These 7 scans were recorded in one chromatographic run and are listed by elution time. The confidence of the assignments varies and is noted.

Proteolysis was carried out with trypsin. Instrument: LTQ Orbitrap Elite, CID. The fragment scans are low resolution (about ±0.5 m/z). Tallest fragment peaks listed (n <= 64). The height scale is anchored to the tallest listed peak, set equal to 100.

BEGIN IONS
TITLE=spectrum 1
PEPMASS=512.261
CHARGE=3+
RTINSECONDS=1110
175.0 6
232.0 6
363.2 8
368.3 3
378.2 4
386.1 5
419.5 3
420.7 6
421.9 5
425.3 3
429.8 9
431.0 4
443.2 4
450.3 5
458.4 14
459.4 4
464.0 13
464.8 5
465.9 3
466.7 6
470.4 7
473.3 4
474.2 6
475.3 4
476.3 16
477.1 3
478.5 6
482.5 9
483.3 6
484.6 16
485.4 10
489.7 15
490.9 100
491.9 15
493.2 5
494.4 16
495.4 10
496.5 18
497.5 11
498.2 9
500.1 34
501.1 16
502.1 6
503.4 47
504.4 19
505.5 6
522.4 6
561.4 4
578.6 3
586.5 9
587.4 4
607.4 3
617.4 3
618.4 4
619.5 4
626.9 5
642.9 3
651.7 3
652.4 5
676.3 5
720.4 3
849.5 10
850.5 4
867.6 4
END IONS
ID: unassigned

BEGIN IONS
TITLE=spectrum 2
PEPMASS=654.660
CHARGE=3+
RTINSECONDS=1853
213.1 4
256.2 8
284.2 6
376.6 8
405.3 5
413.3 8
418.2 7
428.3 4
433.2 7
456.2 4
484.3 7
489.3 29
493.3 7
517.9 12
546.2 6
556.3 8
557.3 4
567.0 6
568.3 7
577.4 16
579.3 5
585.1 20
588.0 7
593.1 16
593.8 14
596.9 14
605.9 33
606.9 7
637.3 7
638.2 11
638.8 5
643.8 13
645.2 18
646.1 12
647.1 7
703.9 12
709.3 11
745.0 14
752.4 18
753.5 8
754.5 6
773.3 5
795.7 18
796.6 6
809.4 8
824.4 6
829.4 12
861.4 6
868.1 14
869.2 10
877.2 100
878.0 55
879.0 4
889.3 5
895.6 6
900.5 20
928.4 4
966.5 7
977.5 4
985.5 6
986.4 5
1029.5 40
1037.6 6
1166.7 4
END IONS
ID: SGDRGETGPAGPAGPVGPVGAR
Conf.: about even, 60%
Annotation: 556.3 y6; 752.4 y8; 376.6 y8++; 809.4 y9; 405.3 y9++; 977.5 y11; 489.3 y11++; 517.9 y12++; 928.4 b10; 985.5 b11; 493.3 b11++; 577.4 b13++; 605.9 b14++; 703.9 b16++; 637.3 y7-H2O; 456.2 b5-NH3; 585.1 b6-NH3; 596.9 b14-H2O++; 829.4 a9; 900.5 y20-H2O++ or a10; 753.5 y8 isotope; 986.4 b11 isotope

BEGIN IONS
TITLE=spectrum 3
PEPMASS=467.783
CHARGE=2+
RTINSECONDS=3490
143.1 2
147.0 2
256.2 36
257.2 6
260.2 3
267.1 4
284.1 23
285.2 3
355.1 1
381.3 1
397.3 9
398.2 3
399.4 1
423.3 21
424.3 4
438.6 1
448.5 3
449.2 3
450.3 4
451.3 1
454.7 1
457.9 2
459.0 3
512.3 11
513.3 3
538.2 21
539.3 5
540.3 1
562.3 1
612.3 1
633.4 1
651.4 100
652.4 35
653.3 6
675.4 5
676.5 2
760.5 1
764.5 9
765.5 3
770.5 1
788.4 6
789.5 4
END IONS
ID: K(+42.01)LLDYLK
Conf.: almost certain, 98%
Modified residues: acetylation on K1
Annotation: 260.2 y2; 423.3 y3; 538.2 y4; 651.4 y5; 764.5 y6; 284.1 b2; 397.3 b3; 512.3 b4; 675.4 b5; 788.4 b6; 267.1 b2-NH3; 770.5 b6-H2O; 143.1 a1; 256.2 a2; 398.2 b3 isotope; 424.3 y3 isotope; 513.3 b4 isotope; 539.3 y4 isotope; 652.4 y5 isotope; 676.5 b5 isotope; 765.5 y6 isotope; 789.5 b6 isotope

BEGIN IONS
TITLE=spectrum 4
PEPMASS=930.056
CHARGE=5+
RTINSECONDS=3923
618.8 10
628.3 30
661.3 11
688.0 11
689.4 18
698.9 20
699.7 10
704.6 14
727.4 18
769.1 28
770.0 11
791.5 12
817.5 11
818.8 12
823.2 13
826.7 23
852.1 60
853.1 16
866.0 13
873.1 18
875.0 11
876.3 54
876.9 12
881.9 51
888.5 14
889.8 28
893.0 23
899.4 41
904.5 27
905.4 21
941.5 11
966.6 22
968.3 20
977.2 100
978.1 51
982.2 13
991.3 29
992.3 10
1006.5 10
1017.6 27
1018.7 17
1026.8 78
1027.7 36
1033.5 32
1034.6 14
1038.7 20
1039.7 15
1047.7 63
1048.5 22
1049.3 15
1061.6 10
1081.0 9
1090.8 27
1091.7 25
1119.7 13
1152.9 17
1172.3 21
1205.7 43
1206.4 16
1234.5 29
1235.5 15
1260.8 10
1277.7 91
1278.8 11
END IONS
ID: unassigned

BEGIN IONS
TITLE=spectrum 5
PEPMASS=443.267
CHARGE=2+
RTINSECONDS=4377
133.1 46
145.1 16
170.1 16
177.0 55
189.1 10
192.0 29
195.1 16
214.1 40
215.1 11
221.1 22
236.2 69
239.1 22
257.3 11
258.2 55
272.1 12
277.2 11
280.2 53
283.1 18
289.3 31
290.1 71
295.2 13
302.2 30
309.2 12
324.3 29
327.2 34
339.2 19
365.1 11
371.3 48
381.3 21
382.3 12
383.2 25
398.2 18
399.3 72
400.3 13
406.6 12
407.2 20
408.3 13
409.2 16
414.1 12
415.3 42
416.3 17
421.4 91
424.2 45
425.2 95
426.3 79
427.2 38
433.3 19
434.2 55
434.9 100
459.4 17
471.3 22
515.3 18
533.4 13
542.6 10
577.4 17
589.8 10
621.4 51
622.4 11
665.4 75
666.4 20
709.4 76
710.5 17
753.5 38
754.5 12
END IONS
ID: unknown

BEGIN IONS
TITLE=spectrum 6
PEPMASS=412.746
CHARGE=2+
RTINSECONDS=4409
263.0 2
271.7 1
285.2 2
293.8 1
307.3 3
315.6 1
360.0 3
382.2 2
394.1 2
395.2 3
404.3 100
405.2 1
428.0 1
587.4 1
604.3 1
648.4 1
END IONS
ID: unknown

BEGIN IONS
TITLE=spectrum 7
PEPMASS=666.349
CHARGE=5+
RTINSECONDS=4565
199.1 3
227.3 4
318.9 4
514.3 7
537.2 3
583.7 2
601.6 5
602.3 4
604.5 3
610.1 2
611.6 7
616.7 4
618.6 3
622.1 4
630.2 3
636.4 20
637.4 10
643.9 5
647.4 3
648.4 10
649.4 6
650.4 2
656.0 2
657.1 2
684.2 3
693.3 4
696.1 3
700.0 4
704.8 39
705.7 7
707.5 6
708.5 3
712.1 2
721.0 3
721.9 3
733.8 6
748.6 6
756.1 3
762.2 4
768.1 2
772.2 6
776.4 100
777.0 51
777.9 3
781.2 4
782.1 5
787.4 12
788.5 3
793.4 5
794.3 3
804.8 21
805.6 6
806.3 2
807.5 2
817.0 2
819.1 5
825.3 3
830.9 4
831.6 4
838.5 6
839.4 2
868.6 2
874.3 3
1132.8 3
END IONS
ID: LLGDDPKEEEKLESHLQNLSTLMAPTYKK
Conf.: highly likely, 90%
Modified residues: none; Protein match: Methylcytosine dioxygenase TET2 (TET2, Q6N021)
Annotation: 636.4 y5; 707.5 y6; 838.5 y7; 804.8 y14++; 227.3 b2; 514.3 b5; 787.4 b21-H2O+++; 637.4 y5 isotope; 708.5 y6 isotope; 839.4 y7 isotope